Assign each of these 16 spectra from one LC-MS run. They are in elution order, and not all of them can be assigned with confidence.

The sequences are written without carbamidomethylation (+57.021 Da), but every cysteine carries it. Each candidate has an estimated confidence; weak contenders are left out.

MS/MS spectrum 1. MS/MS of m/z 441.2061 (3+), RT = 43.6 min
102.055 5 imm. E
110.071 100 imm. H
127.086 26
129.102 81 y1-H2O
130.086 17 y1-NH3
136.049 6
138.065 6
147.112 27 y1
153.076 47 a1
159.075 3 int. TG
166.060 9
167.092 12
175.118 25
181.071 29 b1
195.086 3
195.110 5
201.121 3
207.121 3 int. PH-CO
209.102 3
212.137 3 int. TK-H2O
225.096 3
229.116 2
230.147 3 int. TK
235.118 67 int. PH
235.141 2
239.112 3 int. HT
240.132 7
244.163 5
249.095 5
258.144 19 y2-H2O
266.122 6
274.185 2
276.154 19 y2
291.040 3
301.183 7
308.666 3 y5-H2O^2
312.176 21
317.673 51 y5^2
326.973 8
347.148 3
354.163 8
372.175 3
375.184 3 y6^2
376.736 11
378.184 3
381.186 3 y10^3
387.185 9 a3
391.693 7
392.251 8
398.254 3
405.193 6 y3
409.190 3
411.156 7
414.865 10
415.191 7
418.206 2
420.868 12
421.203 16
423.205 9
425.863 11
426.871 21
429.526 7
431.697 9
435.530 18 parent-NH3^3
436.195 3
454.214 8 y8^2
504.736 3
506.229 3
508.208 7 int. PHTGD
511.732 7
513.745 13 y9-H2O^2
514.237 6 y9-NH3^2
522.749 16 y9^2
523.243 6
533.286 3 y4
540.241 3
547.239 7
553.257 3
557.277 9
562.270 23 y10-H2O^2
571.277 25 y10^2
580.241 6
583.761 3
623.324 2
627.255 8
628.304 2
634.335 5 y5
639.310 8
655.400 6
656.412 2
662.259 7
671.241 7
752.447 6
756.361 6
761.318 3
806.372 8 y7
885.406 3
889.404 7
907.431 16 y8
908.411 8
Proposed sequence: (carb)-HPHTGDTKEEK [confident]
Modifications: carbamylation on the N-terminus
Elemental formula: C54H84N18O21
Calculated mass: 1320.6058 Da
Cleavages seen: 10 of 10
Taxon: Homo sapiens

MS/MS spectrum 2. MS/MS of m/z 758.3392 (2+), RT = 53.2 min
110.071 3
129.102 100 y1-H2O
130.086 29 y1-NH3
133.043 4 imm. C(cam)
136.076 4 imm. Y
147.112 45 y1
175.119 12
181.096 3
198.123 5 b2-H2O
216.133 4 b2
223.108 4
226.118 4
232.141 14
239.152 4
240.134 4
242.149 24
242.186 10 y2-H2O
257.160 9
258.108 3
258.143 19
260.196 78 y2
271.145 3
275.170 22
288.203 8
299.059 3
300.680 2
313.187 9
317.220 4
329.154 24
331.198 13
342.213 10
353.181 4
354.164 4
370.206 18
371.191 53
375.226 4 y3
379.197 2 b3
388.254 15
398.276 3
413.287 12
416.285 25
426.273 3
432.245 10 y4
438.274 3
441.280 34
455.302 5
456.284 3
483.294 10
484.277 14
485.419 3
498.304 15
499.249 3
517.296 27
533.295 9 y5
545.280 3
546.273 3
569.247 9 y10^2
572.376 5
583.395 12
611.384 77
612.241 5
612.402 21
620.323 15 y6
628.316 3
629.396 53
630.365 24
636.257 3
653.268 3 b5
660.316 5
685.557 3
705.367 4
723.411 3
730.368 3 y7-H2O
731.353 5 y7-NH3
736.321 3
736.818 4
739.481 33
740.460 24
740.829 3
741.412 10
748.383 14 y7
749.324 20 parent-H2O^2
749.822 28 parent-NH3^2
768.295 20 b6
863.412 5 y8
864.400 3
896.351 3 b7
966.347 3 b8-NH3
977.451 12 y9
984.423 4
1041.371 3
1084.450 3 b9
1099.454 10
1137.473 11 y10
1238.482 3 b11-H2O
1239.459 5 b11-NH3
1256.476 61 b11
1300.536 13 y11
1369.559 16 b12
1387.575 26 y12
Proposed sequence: KSYCNDQSTGDIK [confident]
Modifications: only the fixed ones
Elemental formula: C61H98N18O25S
Calculated mass: 1514.6671 Da
Cleavages seen: 12 of 12
Taxon: Homo sapiens

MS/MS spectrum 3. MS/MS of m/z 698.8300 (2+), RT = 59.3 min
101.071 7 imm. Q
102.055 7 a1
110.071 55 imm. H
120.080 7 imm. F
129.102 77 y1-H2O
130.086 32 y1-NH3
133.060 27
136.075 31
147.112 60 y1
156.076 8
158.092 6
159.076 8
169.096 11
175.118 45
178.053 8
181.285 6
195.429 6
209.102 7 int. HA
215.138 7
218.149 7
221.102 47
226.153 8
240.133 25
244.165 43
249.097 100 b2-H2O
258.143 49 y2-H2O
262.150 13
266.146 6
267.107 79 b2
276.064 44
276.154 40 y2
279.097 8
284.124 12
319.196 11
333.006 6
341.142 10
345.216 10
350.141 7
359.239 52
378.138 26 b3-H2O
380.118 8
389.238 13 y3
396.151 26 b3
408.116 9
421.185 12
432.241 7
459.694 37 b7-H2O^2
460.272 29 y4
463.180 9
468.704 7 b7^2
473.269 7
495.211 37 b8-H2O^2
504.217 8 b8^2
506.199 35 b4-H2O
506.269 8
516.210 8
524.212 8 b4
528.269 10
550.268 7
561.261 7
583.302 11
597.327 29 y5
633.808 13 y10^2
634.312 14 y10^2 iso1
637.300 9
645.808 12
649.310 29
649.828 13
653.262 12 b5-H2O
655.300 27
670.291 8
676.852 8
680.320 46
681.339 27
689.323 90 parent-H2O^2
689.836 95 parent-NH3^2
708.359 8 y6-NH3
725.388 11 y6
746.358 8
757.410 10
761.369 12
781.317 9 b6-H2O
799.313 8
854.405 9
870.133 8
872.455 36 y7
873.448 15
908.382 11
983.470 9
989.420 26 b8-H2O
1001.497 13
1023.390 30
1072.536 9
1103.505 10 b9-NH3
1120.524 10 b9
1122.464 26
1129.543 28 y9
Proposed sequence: EHEQFQHAIEK picked at isotope +1 [probable]
Modifications: none
Elemental formula: C61H90N18O20
Calculated mass: 1394.6579 Da
Cleavages seen: 10 of 10
Taxon: Homo sapiens

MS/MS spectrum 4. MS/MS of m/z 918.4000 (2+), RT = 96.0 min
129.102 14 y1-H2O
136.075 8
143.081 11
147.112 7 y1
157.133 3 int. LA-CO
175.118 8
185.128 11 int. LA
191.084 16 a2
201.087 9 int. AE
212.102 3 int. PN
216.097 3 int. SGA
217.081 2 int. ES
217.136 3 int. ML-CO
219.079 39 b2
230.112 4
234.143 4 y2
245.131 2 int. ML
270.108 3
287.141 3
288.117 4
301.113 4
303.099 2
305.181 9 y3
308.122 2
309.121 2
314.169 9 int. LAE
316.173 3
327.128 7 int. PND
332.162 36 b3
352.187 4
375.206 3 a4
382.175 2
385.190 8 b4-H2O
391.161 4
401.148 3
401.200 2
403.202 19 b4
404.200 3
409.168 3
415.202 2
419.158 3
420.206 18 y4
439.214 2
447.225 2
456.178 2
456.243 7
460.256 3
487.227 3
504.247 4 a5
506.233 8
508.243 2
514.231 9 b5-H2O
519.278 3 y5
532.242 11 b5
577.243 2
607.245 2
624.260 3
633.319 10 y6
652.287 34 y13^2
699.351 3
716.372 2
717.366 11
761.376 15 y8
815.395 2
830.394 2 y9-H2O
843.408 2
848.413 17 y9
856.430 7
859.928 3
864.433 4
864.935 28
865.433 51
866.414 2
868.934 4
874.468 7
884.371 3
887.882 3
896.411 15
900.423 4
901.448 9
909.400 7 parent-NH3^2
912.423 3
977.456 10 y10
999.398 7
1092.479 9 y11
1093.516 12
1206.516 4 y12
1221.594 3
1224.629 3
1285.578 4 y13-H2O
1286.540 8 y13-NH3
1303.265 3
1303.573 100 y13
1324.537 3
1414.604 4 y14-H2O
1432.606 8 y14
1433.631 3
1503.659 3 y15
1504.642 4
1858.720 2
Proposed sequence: SMLAEPNDESGANVDASK picked at isotope +1 [probable]
Modifications: none
Elemental formula: C73H119N21O32S
Calculated mass: 1833.8051 Da
Cleavages seen: 15 of 17
Taxon: Homo sapiens

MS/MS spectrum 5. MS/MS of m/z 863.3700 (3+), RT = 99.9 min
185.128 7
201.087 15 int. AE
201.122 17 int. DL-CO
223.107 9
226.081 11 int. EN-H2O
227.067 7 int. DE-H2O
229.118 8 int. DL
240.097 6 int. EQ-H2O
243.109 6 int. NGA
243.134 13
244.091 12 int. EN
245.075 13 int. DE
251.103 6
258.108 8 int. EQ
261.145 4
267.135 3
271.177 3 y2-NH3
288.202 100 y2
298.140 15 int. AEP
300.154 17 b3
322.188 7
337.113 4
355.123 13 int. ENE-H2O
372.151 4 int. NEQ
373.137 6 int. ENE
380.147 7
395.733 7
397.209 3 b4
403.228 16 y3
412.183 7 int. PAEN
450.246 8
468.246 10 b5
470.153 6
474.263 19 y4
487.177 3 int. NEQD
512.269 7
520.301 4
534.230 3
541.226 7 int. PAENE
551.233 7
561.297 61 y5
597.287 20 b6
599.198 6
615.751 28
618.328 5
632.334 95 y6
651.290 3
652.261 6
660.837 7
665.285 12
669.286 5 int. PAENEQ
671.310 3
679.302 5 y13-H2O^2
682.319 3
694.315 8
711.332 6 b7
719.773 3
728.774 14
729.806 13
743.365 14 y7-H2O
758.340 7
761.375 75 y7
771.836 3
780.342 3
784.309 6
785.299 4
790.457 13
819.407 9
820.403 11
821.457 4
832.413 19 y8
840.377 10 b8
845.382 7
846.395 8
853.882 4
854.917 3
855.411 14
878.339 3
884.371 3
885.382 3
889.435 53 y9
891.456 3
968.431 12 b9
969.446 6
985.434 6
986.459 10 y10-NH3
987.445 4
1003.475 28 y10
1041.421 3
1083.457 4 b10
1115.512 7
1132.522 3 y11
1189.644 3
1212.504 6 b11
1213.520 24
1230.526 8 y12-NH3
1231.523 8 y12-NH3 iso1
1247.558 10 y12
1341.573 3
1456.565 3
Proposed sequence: VAEPAENEQDEQDENGAEASADLR picked at isotope +1 [probable]
Modifications: none
Elemental formula: C102H159N31O48
Calculated mass: 2586.0954 Da
Cleavages seen: 20 of 23
Taxon: Homo sapiens

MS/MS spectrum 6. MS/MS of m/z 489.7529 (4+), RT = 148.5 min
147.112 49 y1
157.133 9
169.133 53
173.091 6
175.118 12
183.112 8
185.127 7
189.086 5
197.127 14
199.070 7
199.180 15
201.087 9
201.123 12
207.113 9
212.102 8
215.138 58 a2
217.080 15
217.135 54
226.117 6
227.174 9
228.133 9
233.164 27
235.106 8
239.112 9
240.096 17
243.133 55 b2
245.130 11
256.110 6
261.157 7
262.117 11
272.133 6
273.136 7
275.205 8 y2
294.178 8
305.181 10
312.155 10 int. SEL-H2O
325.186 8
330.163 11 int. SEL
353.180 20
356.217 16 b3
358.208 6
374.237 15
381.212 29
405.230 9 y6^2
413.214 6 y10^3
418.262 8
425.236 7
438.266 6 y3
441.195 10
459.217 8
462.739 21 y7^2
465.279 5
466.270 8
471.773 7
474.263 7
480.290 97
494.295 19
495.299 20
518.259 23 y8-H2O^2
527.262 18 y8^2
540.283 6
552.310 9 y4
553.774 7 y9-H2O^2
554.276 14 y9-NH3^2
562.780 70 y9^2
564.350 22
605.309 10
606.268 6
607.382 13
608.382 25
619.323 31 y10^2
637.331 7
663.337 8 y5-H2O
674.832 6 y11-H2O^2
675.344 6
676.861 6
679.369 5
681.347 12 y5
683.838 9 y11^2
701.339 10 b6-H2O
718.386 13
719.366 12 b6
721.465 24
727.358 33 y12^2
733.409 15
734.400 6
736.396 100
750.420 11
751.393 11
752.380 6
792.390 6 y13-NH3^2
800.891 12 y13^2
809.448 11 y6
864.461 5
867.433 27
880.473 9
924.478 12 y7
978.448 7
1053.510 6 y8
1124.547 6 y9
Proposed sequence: LELFSELAEDKENYKK [confident]
Modifications: none
Elemental formula: C88H138N20O30
Calculated mass: 1954.9888 Da
Cleavages seen: 14 of 15
Taxon: Homo sapiens

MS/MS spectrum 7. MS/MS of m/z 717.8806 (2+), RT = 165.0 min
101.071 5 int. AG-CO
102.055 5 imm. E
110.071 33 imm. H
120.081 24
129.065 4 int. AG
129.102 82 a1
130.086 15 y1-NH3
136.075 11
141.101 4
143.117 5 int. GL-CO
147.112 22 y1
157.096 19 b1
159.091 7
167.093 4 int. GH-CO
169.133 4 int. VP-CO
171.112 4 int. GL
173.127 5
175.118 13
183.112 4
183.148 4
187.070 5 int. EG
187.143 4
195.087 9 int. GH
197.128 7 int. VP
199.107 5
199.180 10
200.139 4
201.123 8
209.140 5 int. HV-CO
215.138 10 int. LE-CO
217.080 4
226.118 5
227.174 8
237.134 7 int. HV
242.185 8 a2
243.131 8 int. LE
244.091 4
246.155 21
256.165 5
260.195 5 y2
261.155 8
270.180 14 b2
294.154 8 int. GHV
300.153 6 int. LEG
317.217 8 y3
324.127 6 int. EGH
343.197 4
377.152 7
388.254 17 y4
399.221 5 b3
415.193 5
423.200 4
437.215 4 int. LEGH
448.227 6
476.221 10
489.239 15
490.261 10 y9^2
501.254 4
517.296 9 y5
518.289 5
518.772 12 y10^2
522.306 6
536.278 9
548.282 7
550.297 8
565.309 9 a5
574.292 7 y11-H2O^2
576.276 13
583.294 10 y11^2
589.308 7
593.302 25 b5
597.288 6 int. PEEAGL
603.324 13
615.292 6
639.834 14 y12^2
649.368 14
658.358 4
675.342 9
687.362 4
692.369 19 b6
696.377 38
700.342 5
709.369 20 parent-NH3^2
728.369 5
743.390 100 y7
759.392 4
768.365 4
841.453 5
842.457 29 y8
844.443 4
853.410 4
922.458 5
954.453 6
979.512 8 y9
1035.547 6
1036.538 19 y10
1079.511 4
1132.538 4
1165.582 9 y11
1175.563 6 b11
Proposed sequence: (carb)-LLEGHVPEEAGLK [confident]
Modifications: carbamylation on the N-terminus
Elemental formula: C63H103N17O21
Calculated mass: 1433.7514 Da
Cleavages seen: 11 of 12
Taxon: Homo sapiens

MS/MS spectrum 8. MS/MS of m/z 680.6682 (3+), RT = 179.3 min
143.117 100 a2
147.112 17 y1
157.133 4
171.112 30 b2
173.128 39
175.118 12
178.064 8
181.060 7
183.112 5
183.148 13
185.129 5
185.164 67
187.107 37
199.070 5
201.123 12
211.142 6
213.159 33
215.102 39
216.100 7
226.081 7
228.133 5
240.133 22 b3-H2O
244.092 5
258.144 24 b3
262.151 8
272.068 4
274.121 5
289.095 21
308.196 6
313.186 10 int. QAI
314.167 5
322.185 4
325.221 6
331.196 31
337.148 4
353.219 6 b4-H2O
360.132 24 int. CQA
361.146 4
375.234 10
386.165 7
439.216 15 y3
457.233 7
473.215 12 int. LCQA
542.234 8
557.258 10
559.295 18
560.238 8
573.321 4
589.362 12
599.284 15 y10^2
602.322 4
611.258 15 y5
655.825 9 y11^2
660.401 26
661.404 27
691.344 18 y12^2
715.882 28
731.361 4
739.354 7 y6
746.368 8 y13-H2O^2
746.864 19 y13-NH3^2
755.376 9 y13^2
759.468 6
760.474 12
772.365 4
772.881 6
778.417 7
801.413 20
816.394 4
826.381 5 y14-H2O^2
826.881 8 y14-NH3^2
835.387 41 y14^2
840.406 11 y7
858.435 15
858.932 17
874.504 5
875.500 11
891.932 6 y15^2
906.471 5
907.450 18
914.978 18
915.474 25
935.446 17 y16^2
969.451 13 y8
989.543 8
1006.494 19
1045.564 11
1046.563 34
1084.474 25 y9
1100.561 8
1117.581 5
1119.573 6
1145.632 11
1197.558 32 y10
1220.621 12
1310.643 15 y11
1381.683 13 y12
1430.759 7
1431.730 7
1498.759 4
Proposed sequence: GISLCQAILDETKGDYEK [confident]
Modifications: only the fixed ones
Elemental formula: C87H142N22O32S
Calculated mass: 2038.9881 Da
Cleavages seen: 14 of 17
Taxon: Homo sapiens

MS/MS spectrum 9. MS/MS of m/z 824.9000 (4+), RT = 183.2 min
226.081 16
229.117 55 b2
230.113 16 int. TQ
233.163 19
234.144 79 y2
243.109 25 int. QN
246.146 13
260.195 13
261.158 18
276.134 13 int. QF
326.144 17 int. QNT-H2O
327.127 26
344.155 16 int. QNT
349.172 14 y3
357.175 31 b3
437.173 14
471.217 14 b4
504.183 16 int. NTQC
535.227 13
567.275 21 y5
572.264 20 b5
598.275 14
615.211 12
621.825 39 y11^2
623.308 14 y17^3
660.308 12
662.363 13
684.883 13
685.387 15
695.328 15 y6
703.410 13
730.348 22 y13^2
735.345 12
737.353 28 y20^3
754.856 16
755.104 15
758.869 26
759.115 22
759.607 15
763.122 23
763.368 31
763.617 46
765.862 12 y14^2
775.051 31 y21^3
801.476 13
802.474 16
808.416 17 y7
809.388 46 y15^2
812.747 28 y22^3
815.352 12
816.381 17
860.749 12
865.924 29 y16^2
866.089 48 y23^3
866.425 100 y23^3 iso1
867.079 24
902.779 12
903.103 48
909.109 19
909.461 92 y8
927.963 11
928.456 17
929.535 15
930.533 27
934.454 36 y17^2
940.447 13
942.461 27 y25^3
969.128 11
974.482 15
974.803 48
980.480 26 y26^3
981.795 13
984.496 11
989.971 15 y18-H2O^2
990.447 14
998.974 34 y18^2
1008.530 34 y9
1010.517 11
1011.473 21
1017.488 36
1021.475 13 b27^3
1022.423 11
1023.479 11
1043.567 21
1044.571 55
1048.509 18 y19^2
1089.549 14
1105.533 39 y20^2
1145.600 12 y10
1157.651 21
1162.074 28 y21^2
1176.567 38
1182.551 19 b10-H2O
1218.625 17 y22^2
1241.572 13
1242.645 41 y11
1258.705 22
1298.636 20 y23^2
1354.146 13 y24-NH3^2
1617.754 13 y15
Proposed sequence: DIQNTQCLLNVEHLSAGCPHVTLQFADSK picked at isotope +1 [probable]
Modifications: only the fixed ones
Elemental formula: C140H223N41O47S2
Calculated mass: 3294.5761 Da
Cleavages seen: 24 of 28
Taxon: Homo sapiens

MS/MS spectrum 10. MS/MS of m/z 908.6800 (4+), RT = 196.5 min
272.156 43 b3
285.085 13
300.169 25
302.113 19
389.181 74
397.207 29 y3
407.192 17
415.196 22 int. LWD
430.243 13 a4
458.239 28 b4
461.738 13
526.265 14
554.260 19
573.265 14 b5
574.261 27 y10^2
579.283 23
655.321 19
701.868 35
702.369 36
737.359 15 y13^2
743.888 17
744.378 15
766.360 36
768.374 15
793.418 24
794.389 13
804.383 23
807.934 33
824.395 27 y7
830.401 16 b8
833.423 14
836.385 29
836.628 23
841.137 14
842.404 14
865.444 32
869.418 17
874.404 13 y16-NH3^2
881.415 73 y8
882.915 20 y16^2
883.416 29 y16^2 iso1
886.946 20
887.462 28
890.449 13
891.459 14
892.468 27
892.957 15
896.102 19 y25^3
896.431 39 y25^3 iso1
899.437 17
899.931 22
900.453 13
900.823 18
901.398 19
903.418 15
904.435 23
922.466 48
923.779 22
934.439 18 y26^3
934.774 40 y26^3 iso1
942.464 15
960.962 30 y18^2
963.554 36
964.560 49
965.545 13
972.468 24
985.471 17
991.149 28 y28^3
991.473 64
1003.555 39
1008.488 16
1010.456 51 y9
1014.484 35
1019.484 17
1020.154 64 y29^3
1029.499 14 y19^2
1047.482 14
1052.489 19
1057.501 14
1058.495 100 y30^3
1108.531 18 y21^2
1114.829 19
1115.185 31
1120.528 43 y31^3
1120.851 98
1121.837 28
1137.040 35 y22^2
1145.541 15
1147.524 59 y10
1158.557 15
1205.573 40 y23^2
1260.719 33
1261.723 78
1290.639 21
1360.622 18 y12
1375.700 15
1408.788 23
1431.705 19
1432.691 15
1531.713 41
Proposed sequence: SALWDSGLDYLHGTGHGVGSFLNVHEGPCGISYK picked at isotope +1 [probable]
Modifications: only the fixed ones
Elemental formula: C162H236N44O50S
Calculated mass: 3629.6998 Da
Cleavages seen: 19 of 33
Taxon: Homo sapiens

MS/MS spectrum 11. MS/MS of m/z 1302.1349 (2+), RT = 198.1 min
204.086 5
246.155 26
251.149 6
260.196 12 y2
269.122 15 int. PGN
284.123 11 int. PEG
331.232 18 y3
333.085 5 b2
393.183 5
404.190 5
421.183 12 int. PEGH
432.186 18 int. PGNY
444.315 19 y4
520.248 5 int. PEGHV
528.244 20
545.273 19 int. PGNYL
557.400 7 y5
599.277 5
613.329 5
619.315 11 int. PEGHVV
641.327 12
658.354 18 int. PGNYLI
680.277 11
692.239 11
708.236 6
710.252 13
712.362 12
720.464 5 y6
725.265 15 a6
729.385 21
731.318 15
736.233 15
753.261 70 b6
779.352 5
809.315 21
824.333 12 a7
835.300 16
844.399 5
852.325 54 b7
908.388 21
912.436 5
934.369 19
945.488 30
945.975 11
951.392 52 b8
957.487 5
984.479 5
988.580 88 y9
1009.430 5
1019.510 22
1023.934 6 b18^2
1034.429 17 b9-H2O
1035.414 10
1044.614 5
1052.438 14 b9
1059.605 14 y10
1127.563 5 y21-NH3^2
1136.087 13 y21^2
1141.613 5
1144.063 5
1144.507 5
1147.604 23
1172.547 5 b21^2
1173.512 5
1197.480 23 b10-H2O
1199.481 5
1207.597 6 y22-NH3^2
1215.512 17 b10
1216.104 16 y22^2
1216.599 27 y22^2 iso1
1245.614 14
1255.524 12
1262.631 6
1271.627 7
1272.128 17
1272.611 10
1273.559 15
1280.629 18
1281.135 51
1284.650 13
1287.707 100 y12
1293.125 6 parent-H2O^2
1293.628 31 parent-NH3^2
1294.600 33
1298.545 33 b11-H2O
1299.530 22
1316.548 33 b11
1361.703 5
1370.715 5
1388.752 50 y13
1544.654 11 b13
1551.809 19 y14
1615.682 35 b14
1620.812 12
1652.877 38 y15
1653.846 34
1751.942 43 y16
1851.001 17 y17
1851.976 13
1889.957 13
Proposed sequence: (carb)-ECPEGHVVTYTPMAPGNYLIAIK [confident]
Modifications: carbamylation on the N-terminus
Elemental formula: C116H179N29O35S2
Calculated mass: 2602.2560 Da
Cleavages seen: 15 of 22
Taxon: Homo sapiens

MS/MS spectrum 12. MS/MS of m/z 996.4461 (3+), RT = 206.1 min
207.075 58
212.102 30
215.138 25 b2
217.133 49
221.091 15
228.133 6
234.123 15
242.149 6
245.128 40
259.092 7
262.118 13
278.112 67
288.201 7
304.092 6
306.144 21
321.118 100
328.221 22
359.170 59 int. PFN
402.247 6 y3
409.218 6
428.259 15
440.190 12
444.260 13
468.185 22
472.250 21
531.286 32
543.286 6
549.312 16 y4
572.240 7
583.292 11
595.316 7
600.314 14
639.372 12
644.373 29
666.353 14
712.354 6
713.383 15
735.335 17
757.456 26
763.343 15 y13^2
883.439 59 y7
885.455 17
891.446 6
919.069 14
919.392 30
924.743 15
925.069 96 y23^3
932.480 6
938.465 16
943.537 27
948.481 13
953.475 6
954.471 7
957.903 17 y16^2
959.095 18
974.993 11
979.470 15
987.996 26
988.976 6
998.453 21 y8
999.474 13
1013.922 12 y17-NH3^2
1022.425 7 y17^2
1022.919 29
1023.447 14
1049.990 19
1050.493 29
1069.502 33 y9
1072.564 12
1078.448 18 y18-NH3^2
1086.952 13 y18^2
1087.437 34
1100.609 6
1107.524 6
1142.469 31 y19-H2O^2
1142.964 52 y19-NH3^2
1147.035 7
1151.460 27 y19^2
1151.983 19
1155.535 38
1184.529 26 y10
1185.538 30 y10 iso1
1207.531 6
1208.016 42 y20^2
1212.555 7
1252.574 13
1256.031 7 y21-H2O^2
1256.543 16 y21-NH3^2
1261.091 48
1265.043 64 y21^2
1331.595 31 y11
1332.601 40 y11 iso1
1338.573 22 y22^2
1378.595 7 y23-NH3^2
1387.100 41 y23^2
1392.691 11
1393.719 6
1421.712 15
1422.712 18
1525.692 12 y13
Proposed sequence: ITPFNLQ(deam)EEMEEGHFDADGNYFLNR [likely]; alternatively ITPFN(deam)LQEEMEEGHFDADGNYFLNR [unlikely]
The site of the modification is ambiguous.
Taxon: Homo sapiens

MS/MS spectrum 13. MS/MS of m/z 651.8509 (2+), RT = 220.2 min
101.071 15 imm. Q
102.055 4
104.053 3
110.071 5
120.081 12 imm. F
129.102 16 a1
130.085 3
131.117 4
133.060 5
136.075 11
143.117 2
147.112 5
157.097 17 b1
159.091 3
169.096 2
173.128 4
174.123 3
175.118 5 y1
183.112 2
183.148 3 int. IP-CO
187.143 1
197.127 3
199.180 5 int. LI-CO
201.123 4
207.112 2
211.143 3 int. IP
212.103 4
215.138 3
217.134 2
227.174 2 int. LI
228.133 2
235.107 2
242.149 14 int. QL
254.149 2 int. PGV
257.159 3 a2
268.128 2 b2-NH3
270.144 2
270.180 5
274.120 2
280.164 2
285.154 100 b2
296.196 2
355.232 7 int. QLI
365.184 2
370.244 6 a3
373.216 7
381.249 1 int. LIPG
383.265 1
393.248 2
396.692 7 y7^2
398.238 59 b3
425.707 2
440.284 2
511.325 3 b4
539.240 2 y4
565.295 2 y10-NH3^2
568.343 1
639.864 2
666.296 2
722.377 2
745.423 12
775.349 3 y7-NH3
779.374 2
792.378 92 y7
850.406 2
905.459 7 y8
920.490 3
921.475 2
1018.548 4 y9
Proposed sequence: (carb)-LQLIPGVCGFR [confident]
Modifications: carbamylation on the N-terminus
Elemental formula: C58H95N17O15S
Calculated mass: 1301.6914 Da
Cleavages seen: 6 of 10
Taxon: Homo sapiens

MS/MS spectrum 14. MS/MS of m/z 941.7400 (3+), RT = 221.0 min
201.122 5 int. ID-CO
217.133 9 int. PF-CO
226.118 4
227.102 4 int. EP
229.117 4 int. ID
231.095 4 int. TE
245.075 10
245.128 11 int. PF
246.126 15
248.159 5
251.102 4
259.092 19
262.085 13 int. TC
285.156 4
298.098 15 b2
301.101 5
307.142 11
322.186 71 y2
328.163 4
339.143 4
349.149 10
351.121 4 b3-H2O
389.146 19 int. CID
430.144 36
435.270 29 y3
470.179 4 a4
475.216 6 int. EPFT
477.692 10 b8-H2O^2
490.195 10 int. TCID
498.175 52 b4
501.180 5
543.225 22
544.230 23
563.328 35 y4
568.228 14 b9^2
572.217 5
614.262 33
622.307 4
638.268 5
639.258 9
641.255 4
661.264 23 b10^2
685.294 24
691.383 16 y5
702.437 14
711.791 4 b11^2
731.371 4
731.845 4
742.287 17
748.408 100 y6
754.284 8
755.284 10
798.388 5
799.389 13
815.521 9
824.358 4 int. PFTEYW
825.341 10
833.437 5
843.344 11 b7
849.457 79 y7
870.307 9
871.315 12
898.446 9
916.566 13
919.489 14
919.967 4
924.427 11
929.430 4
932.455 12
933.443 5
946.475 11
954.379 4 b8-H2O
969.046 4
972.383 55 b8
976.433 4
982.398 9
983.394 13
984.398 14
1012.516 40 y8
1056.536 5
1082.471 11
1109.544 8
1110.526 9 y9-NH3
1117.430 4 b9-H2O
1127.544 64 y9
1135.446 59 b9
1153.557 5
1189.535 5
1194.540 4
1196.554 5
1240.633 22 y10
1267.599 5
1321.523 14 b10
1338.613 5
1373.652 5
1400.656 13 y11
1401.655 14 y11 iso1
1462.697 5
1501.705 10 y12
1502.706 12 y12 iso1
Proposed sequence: HCAEPFTEYWTCIDYTGQQLFR picked at isotope +1 [probable]
Modifications: only the fixed ones
Elemental formula: C127H176N32O38S2
Calculated mass: 2821.2265 Da
Cleavages seen: 16 of 21
Taxon: Homo sapiens

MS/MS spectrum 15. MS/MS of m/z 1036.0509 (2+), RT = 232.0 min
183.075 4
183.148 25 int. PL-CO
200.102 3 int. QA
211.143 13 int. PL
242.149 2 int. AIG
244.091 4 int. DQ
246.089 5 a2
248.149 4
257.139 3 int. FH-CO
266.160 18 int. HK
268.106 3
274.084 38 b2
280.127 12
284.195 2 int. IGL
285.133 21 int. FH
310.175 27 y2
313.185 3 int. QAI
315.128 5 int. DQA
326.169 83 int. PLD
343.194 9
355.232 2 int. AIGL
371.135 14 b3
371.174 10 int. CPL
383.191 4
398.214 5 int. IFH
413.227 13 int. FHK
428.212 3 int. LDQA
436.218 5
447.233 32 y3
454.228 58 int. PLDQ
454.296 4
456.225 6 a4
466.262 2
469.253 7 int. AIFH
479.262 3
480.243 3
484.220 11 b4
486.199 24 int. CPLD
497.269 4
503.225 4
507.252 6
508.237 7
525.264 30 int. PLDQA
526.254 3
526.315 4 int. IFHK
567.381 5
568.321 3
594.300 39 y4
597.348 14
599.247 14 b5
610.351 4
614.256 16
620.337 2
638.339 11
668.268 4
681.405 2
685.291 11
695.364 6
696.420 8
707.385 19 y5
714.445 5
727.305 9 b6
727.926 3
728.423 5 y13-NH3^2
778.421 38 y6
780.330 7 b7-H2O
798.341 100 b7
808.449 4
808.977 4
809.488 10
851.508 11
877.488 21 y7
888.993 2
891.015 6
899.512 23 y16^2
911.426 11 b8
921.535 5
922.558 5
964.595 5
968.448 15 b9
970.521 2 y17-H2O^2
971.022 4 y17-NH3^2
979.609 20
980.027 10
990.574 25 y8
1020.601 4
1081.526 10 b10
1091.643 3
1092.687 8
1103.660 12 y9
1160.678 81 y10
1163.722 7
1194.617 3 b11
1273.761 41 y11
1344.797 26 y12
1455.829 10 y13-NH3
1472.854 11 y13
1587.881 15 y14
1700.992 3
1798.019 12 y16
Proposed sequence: (ac)-ACPLDQAIGLLVAIFHKY [confident]
Modifications: acetylation on the N-terminus
Elemental formula: C97H151N23O25S
Calculated mass: 2070.0972 Da
Cleavages seen: 15 of 17
Taxon: Homo sapiens

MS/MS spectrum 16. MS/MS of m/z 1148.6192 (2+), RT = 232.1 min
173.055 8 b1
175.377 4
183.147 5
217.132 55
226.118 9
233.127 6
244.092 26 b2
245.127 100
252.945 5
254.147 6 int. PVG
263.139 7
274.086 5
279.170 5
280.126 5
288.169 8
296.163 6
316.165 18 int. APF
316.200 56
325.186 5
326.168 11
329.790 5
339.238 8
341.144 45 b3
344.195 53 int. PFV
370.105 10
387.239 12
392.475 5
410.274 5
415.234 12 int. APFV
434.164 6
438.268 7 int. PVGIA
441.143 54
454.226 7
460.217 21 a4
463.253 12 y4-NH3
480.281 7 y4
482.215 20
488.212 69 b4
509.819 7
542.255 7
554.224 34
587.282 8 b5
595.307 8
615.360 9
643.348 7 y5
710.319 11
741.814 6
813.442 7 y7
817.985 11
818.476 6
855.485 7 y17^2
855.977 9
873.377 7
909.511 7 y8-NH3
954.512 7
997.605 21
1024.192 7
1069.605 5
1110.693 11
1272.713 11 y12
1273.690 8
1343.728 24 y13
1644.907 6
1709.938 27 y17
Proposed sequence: (carb)-EAPFVPVGIAGFAAIVAYGLYK [probable]
Modifications: carbamylation on the N-terminus
Elemental formula: C112H166N24O28
Calculated mass: 2295.2303 Da
Cleavages seen: 10 of 21
Taxon: Homo sapiens

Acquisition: Sample organism: Homo sapiens. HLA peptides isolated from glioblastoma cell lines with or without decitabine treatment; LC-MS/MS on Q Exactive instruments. Sample details: material: glioblastoma cell line cells. Fragmentation technique: HCD.